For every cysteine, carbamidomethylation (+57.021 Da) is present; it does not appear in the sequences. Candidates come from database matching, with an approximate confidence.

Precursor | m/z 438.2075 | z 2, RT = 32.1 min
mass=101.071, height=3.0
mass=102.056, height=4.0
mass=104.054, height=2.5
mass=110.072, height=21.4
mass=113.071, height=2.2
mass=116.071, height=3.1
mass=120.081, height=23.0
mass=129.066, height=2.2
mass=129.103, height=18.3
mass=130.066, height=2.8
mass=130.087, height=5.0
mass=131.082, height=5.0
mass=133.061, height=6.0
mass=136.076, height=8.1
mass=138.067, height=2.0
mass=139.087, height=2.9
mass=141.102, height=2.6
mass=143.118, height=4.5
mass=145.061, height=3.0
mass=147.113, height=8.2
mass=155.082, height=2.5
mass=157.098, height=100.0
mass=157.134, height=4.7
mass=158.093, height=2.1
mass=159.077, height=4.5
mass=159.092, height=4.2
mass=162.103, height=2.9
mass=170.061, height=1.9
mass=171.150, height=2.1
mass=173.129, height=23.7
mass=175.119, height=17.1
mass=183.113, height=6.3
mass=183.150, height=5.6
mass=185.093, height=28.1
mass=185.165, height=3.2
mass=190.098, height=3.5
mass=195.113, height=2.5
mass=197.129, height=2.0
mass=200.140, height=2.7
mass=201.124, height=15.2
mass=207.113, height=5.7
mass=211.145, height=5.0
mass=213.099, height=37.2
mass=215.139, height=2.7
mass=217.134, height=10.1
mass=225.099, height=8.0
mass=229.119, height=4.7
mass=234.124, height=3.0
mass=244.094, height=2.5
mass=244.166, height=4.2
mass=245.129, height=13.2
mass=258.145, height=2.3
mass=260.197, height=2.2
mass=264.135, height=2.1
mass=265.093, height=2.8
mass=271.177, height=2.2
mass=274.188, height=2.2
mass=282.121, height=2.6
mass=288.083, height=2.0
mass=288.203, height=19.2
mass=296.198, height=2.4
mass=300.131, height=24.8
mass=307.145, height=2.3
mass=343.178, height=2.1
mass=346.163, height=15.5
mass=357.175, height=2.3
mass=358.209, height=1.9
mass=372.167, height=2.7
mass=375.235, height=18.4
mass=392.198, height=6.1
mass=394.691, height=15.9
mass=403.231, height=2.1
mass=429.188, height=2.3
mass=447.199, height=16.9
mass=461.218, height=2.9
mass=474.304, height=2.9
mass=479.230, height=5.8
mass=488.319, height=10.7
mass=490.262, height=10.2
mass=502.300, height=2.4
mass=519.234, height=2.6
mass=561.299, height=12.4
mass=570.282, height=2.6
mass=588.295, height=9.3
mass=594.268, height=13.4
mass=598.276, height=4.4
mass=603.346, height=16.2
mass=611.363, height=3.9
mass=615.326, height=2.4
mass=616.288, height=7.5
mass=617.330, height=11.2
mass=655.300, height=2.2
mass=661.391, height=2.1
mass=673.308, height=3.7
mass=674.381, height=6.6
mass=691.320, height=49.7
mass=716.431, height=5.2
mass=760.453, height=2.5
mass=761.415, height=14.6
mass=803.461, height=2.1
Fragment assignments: 213.099 = y2 +HG; 300.131 = y3 +S; 447.199 = y4 +F; 594.268 = y5 +F; 691.320 = y6 +P; 346.163 = y6 2+; 394.691 = y7 2+ +P; 185.093 = b2 +SP; 282.121 = y3-H2O; 429.188 = y4-H2O; 673.308 = y6-H2O; 264.135 = b3-H2O; 157.098 = a2; 195.113 = internal-PP; 217.134 = internal-PF-CO; 225.099 = internal-SH; 245.129 = internal-PF; 372.167 = internal-FSH; 392.198 = internal-PFF; 479.230 = internal-PFFS; 519.234 = internal-FFSH; 616.288 = internal-PFFSH; 110.072 = immonium H; 120.081 = immonium F
Candidates, best first:
#1 SPPFFSHG | 99%
Modifications: none | Elemental formula: C42H54N10O11 | Calculated mass: 874.3974 Da | Backbone bonds with an ion: 6 of 7 | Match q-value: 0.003 | Termini: one end was not made by the enzyme | Residues the ladder does not order: H7-G8

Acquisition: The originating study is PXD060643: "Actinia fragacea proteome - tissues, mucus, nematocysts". Species: Actinia fragacea. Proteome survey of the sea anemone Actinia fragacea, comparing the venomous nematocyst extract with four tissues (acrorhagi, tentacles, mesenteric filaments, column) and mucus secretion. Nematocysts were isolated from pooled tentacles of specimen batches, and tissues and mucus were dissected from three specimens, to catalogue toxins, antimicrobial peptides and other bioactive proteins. Recorded for this sample: extract: SDT buffer protein extract, trypsin digest. The proteins had been digested by trypsin. Instrument = Q Exactive HF; fragmentation = HCD.